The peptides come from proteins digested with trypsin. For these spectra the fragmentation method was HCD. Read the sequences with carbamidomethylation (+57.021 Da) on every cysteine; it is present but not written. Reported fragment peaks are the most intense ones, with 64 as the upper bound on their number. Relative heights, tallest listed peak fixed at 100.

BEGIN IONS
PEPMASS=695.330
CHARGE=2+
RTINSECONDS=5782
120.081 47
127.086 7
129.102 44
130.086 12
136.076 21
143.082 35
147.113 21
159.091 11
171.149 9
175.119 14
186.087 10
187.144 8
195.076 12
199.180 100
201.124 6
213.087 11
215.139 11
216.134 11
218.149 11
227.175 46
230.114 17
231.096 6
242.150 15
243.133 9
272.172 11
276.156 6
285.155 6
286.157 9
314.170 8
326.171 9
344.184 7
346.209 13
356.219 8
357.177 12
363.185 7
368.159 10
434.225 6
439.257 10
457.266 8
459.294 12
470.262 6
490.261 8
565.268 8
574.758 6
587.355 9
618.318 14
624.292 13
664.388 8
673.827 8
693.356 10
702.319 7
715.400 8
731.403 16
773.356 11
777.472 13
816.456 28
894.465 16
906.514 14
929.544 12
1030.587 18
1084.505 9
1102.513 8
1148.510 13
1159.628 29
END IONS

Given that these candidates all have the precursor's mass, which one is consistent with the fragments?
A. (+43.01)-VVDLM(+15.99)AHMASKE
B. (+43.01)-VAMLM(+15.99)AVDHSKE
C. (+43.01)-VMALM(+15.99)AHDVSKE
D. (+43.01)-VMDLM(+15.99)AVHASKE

Option A, (+43.01)-VVDLM(+15.99)AHMASKE. Number of matched b and y ions: 13 for A, 4 for B, 4 for C and 5 for D.

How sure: probable
Identified fragments: y2 = 276.156, y3 = 363.185, y4 = 434.225, y5 = 565.268, y6 = 702.319, y7 = 773.356, y10 = 1148.510, y10^2 = 574.758, y11^2 = 624.292, b1 = 143.082, b2 = 242.150, b3 = 357.177, b4 = 470.262, y10-CH4SO = 1084.505